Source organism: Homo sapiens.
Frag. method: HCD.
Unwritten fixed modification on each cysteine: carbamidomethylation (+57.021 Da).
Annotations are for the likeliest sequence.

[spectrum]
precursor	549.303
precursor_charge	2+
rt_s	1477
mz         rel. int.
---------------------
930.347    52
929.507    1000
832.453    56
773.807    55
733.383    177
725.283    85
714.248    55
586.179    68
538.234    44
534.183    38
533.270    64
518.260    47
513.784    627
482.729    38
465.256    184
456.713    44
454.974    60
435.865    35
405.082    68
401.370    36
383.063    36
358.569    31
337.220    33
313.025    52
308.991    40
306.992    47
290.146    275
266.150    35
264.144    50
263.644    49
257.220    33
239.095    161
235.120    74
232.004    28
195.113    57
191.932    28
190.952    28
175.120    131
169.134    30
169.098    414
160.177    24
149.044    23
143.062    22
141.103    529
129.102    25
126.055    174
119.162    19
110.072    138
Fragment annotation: [(141.10, "a2"), (169.10, "b2"), (175.12, "y1"), (195.11, "internal PP"), (266.15, "b3"), (290.15, "y2"), (465.26, "y8 2+"), (513.78, "y9 2+"), (533.27, "y4"), (733.38, "y6"), (832.45, "y7"), (929.51, "y8")]
Possible identities:
  APPVTVKDDR [near certain]
Modifications: none | Molecular formula: C47H80N14O16 | Theoretical neutral mass: 1096.5877 Da | Cleavages seen: 7 of 9 | Neutral mass: 1096.591 Da | Residues whose order the peaks leave open: T5-V6, K7-D8